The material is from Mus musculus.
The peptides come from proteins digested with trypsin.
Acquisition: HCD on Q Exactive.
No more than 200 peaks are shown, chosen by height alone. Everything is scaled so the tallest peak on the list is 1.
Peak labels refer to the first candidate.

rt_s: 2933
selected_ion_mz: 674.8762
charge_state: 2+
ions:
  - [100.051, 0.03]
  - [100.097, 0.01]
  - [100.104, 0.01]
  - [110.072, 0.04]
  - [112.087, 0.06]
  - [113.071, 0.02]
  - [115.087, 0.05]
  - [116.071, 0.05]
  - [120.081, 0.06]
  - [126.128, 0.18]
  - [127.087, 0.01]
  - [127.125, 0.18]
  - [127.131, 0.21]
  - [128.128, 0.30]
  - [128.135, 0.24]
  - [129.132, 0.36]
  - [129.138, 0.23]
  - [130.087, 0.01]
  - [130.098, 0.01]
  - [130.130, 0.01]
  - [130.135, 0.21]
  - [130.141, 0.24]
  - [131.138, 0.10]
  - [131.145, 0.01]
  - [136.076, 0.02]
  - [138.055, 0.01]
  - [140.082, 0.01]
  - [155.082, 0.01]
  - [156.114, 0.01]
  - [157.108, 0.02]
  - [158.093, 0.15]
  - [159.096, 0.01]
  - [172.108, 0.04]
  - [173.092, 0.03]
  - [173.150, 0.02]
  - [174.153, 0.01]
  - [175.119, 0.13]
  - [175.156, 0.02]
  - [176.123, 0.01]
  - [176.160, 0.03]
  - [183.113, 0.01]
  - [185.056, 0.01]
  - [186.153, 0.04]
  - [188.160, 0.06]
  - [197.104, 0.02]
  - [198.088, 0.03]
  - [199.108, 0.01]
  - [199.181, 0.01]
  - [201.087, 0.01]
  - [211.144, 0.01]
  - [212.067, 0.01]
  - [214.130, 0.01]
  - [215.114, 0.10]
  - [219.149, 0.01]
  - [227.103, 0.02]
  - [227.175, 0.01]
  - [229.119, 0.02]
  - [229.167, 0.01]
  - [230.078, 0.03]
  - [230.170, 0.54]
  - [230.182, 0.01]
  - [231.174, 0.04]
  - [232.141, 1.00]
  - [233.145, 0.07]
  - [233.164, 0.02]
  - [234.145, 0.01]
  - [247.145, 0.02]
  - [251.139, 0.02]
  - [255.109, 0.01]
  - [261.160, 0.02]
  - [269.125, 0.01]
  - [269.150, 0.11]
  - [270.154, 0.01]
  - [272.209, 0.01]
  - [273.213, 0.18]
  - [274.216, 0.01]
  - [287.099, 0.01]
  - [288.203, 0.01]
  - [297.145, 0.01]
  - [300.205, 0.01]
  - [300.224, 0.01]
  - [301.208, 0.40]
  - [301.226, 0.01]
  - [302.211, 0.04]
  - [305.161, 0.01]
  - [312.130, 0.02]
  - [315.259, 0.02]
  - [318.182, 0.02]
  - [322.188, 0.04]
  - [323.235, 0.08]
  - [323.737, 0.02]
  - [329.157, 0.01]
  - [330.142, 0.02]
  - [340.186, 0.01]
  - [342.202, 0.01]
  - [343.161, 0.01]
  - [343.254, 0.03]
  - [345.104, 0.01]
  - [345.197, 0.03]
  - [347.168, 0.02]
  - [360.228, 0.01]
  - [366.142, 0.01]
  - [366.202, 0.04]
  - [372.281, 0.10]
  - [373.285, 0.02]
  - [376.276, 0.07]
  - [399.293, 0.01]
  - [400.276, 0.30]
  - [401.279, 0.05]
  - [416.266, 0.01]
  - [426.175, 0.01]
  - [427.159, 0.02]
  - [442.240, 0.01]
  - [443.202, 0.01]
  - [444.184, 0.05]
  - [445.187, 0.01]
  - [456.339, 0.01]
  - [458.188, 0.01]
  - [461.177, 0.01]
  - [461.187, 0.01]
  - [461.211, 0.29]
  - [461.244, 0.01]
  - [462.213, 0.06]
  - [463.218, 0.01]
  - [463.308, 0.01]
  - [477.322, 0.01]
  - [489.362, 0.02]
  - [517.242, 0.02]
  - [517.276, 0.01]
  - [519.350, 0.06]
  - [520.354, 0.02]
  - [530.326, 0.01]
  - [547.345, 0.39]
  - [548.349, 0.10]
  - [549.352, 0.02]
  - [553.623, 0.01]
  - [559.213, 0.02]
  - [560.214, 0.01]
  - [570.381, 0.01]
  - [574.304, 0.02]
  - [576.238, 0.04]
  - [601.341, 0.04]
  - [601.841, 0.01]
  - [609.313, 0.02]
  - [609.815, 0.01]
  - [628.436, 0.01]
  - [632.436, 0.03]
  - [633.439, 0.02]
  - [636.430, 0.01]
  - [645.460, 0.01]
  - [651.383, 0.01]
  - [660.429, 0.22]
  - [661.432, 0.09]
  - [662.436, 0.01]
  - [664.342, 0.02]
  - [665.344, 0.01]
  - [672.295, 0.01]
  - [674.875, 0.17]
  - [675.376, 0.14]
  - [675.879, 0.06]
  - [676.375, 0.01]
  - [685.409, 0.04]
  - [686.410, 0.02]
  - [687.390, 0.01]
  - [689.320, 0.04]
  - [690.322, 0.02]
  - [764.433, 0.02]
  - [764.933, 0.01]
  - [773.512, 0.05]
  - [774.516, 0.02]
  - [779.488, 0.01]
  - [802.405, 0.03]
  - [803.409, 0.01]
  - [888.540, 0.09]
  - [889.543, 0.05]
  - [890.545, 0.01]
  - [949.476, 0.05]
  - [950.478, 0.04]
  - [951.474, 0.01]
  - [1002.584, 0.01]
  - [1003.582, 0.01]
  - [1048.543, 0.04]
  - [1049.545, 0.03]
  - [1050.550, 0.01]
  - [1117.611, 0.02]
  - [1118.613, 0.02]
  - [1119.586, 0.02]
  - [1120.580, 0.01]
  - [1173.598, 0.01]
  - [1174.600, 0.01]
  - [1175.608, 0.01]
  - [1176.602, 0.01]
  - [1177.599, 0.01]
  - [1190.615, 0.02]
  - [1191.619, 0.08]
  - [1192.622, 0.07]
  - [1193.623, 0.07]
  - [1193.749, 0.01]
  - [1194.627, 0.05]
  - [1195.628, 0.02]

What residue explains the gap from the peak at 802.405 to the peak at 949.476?
The two peaks differ by 147.071; this matches phenylalanine (F), residue mass 147.068.

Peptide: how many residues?
It has 10 residues.

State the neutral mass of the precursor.
1347.738 Da = 2 × (m/z − 1.00728).

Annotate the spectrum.
175.119 y1, 232.141 y2, 347.168 y3, 461.211 y4, 576.238 y5, 689.320 y6, 802.405 y7, 949.476 y8, 1048.543 y9, 301.208 b1, 400.276 b2, 547.345 b3, 660.429 b4, 773.512 b5, 888.540 b6, 1002.584 b7, 1117.611 b8, 157.108 y1-H2O, 158.093 y1-NH3, 214.130 y2-H2O, 215.114 y2-NH3, 329.157 y3-H2O, 330.142 y3-NH3, 443.202 y4-H2O, 444.184 y4-NH3, 559.213 y5-NH3, 672.295 y6-NH3, 273.213 a1, 372.281 a2, 519.350 a3, 632.436 a4, 674.875 parent^2, 199.181 internal IL-CO, 219.149 internal VF-CO, 227.175 internal IL, 229.119 internal LD, 230.078 internal DN, 233.164 internal FI-CO, 247.145 internal VF, 261.160 internal FI, 287.099 internal NDG, 342.202 internal ILD, 343.161 internal LDN, 345.104 internal DND, 360.228 internal VFI, 458.188 internal LDND, 112.087 imm R-NH3, 120.081 imm F, 230.170 whole tag, 126.128 reporter ion, 127.125 reporter ion, 127.131 reporter ion, 128.128 reporter ion, 128.135 reporter ion, 129.132 reporter ion, 129.138 reporter ion, 130.130 reporter ion, 130.135 reporter ion, 130.141 reporter ion, 131.138 reporter ion, 131.145 reporter ion, 159.096 y1-NH3 iso1, 176.123 y1 iso1, 231.174 whole tag iso1, 233.145 y2 iso1, 234.145 y2 iso2, 274.216 a1 iso1, 302.211 b1 iso1, 373.285 a2 iso1, 401.279 b2 iso1, 445.187 y4-NH3 iso1, 462.213 y4 iso1, 463.218 y4 iso2, 520.354 a3 iso1, 548.349 b3 iso1, 549.352 b3 iso2, 560.214 y5-NH3 iso1, 633.439 a4 iso1, 661.432 b4 iso1, 662.436 b4 iso2, 675.376 parent^2 iso1, 675.879 parent^2 iso2, 676.375 parent^2 iso3, 690.322 y6 iso1, 774.516 b5 iso1, 803.409 y7 iso1, 889.543 b6 iso1, 890.545 b6 iso2, 950.478 y8 iso1, 951.474 y8 iso2, 1003.582 b7 iso1, 1049.545 y9 iso1, 1050.550 y9 iso2, 1118.613 b8 iso1

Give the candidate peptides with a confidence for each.
#1 [+229.1629]-AVFILDNDGR (99%)

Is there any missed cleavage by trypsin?
No.

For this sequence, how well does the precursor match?
The calculated m/z is 674.8748, so the error is +2.1 ppm.

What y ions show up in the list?
y1, y2, y3, y4, y5, y6, y7, y8 and y9.